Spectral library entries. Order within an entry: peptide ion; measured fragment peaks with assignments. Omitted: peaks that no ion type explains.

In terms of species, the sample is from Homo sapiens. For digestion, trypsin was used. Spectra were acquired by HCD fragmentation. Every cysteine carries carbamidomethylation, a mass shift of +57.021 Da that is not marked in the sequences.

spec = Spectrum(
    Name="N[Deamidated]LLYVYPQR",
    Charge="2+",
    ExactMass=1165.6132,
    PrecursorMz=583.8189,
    ms2={825.436: (100, "y(6)"), 662.370: (96, "y(5)"), 201.126: (72, "a(2)"), 563.301: (67, "y(4)"), 229.121: (67, "b(2)"), 400.236: (31, "y(3)"), 938.521: (28, "y(7)"), 342.207: (23, "b(3)"), 249.163: (20, "LY-CO internal"), 136.077: (18, "imm Y"), 383.208: (16, "y(3)-NH3"), 175.121: (14, "y(1)"), 277.158: (13, "LY internal"), 477.275: (8, "a(4)"), 546.273: (6, "y(4)-NH3"), 235.147: (6, "YV-CO internal"), 505.274: (6, "b(4)"), 263.142: (5, "YV internal"), 226.122: (5, "PQ internal"), 376.229: (4, "LYV internal"), 314.211: (3, "a(3)"), 604.344: (3, "b(5)"), 750.387: (3, "b(6)-NH3"), 576.346: (3, "a(5)"), 808.413: (2, "y(6)-NH3"), 286.155: (1, "y(2)-NH3"), 324.194: (1, "b(3)-H2O")}
)
Chance of being right: 99%

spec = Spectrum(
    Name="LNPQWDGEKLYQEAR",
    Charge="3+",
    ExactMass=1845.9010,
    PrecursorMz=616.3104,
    ms2={810.392: (100, "y(13)++"), 540.598: (54, "y(13)+++"), 697.838: (40, "y(11)++"), 226.118: (26, "PQ internal"), 228.134: (21, "b(2)"), 666.319: (20, "y(5)"), 753.357: (15, "y(12)-NH3++"), 761.867: (15, "y(12)++"), 779.402: (14, "y(6)"), 1394.668: (12, "y(11)"), 211.107: (11, "b(2)-NH3"), 246.156: (11, "y(2)"), 604.797: (10, "y(10)++"), 503.257: (10, "y(4)"), 547.285: (9, "y(9)++"), 1093.562: (9, "y(9)"), 200.139: (9, "a(2)"), 1208.590: (8, "y(10)"), 198.123: (7, "PQ-CO internal"), 527.224: (7, "PQWD internal"), 907.497: (5, "y(7)"), 793.375: (5, "b(13)-NH3++ isotope"), 175.119: (5, "y(1)"), 792.874: (4, "b(13)-NH3++"), 752.862: (4, "y(12)-H2O++"), 713.286: (4, "PQWDGE internal"), 375.197: (4, "y(3)"), 801.878: (4, "y(13)-NH3++"), 412.196: (3, "PQW internal"), 454.253: (3, "y(7)++"), 867.411: (3, "y(14)++"), 525.757: (3, "b(9)-H2O++"), 689.326: (3, "y(11)-NH3++"), 136.075: (2, "imm Y"), 610.629: (2, "parent-NH3+++")}
)
Chance of being right: 99%

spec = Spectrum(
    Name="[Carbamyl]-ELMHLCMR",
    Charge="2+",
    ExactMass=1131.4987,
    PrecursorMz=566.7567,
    ms2={716.332: (100, "y(5)"), 579.273: (96, "y(4)"), 173.055: (76, "b(1)"), 358.669: (75, "y(5)++"), 847.372: (54, "y(6)"), 466.189: (47, "y(3)"), 286.139: (31, "b(2)"), 175.119: (22, "y(1)"), 145.061: (18, "a(1)"), 269.106: (15, "MH internal"), 424.189: (15, "y(6)++"), 251.150: (14, "HL internal"), 382.190: (13, "LMH internal"), 449.162: (12, "y(3)-NH3"), 223.155: (10, "HL-CO internal"), 960.453: (10, "y(7)"), 699.305: (10, "y(5)-NH3"), 306.159: (8, "y(2)"), 289.132: (7, "y(2)-NH3"), 554.238: (6, "b(4)"), 542.219: (6, "MHLC internal"), 480.731: (5, "y(7)++"), 562.247: (5, "y(4)-NH3"), 274.122: (4, "LC internal"), 158.092: (4, "y(1)-NH3"), 830.346: (4, "y(6)-NH3"), 241.111: (4, "MH-CO internal"), 292.078: (3, "CM internal"), 558.242: (3, "parent-NH3++"), 411.180: (3, "HLC internal"), 258.144: (3, "a(2)"), 264.083: (2, "CM-CO internal")}
)
Chance of being right: 99%

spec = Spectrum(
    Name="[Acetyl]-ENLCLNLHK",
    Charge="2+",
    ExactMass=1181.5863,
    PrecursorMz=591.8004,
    ms2={784.411: (100, "y(6)"), 286.103: (62, "b(2)"), 624.382: (62, "y(5)"), 284.171: (60, "y(2)"), 897.496: (47, "y(7)"), 268.092: (44, "b(2)-H2O"), 144.065: (35, "a(1)"), 110.071: (29, "imm H"), 511.299: (27, "y(4)"), 133.043: (19, "imm C(cam)"), 388.162: (18, "NLC internal"), 266.161: (17, "y(2)-H2O"), 399.188: (16, "b(3)"), 130.087: (15, "y(1)-NH3"), 147.113: (15, "y(1)"), 397.252: (14, "y(3)"), 269.075: (14, "b(2)-NH3"), 1011.543: (11, "y(8)"), 129.101: (9, "y(1)-H2O"), 501.248: (9, "NLCL internal"), 381.176: (9, "b(3)-H2O"), 102.055: (8, "imm E"), 449.253: (7, "y(7)++"), 251.150: (7, "LH internal"), 392.714: (7, "y(6)++")}
)
Chance of being right: 99%